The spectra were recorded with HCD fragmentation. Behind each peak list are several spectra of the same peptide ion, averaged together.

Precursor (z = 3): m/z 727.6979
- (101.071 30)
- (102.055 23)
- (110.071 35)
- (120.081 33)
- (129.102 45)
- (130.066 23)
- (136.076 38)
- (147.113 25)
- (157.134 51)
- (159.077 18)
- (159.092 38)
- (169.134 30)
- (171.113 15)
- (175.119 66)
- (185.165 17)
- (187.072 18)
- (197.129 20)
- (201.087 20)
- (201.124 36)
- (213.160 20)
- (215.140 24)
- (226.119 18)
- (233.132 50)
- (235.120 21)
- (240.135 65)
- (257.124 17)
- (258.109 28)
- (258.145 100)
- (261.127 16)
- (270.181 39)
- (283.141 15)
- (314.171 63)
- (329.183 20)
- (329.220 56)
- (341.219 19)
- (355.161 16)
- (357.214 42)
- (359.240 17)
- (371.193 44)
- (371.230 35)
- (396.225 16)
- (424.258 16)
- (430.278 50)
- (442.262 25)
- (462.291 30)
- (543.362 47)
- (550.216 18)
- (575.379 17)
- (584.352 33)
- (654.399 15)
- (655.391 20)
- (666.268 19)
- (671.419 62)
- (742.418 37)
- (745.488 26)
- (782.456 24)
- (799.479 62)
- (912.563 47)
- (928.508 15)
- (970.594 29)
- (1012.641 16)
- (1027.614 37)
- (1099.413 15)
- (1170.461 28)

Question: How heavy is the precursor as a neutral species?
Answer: 2180.072 Da = 3 × (m/z − 1.00728).

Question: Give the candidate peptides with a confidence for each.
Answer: M(+15.99)LDEPHEC(+57.02)AAVLQQIAAIR, probability 0.99

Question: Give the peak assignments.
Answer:
immonium Q: 101.07
immonium E: 102.06
immonium H: 110.07
y1: 175.12
b2-CH4SO: 197.13
a2: 233.13
b2: 261.13
internal VLQ: 341.22
y3: 359.24
y4: 430.28
y5: 543.36
b9(2+): 550.22
y6-NH3: 654.40
internal PHEC(+57.02)AA: 666.27
y6: 671.42
y7-NH3: 782.46
y7: 799.48
y8: 912.56
b9: 1099.41
b10: 1170.46

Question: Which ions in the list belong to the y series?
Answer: y1, y3, y4, y5, y6, y7 and y8.